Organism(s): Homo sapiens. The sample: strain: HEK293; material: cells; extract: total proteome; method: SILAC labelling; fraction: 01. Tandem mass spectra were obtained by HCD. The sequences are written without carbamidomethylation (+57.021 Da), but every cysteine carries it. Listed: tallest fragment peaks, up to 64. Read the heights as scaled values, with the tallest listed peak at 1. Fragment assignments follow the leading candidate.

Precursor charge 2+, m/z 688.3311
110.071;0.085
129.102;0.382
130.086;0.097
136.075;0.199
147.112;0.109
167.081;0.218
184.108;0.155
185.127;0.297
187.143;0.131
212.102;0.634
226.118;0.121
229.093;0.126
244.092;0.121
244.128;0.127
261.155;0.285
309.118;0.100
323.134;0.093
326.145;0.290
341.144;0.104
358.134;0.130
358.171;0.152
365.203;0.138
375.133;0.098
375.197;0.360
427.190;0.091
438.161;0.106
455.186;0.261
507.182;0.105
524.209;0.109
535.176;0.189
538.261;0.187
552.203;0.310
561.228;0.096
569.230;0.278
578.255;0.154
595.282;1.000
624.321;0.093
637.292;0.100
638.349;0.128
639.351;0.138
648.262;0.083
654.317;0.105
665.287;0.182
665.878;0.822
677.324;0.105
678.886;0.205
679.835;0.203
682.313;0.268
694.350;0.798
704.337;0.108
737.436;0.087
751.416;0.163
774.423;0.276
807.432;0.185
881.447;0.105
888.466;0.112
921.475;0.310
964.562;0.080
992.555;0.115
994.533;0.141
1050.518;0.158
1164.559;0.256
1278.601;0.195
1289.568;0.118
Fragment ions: 147.112 = y1 +K; 261.155 = y2 +N; 375.197 = y3 +N; 538.261 = y4 +Y; 595.282 = y5 +G; 694.350 = y6 +V; 807.432 = y7 +I; 921.475 = y8 +N; 1050.518 = y9 +E; 1164.559 = y10 +N; 1278.601 = y11 +N; 212.102 = b2 +PN; 326.145 = b3 +N; 455.186 = b4 +E; 569.230 = b5 +N; 682.313 = b6 +I; 129.102 = y1-H2O; 130.086 = y1-NH3; 244.128 = y2-NH3; 358.171 = y3-NH3; 578.255 = y5-NH3; 677.324 = y6-NH3; 309.118 = b3-NH3; 438.161 = b4-NH3; 552.203 = b5-NH3; 665.287 = b6-NH3; 184.108 = a2; 427.190 = a4; 654.317 = a6; 229.093 = internal NN; 244.092 = internal NE; 358.134 = internal NNE; 136.075 = Imm-Y
Leading candidate: PNNENIVGYNNK [high]
Modified residues: none
Elemental formula: C58H90N18O21
Mass error: -3.7 ppm
Bonds covered: 11 of 11
Source protein: Pre-mRNA-processing-splicing factor 8 (PRPF8, Q6P2Q9)
Residues: 1120-1131
Organism: Homo sapiens
Stretches of unproven order: none